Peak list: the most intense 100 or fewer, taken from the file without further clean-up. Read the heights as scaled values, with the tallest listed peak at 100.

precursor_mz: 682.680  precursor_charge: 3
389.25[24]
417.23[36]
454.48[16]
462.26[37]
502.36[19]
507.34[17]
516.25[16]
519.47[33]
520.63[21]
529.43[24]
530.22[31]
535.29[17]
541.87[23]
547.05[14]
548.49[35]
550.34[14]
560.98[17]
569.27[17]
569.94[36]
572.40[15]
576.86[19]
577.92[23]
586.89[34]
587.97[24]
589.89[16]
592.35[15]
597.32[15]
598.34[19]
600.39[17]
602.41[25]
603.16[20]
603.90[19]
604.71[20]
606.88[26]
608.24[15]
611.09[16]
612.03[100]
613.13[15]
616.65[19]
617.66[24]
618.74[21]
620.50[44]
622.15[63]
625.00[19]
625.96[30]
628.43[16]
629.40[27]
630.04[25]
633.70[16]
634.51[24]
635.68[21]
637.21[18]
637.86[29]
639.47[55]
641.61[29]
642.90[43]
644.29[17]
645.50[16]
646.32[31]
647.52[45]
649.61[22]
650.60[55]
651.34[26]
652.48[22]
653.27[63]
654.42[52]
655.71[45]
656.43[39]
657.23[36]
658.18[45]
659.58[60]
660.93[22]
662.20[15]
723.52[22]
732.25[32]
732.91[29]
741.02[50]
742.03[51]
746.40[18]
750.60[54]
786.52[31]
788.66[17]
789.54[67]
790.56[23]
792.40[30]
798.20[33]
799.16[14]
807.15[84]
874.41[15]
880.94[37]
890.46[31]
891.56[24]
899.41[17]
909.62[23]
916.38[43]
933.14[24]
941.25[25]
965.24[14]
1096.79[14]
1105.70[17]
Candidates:
1. QSAFLQEHNTTLQTQTAK - 99%
Modified residues: none | Formula: C87H140N26O31 | Monoisotopic mass: 2045.0178 Da | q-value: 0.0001 | Source protein: Protein Daple (CCDC88C, Q9P219) | Position in protein: 1100-1117 | Neutral mass: 2045.018 Da
Assigned peaks:
y5 548.49
y7 789.54
y8 890.46
y10 1105.70
y11^2 622.15
y13^2 750.60
y14^2 807.15
y15^2 880.94
y16^2 916.38
b11^2 629.40
y7 M+1 790.56

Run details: Organism of origin: Homo sapiens. Experimental condition: strain: 38HK (HPV38 E6/E7-transformed keratinocytes); material: nuclear protein extract; extract: tandem affinity purification (IgG then calmodulin). Peptides were produced with trypsin as the protease. Spectra from LTQ Orbitrap Elite, fragmentation method CID. Expect fragment mass errors of up to 0.5 m/z.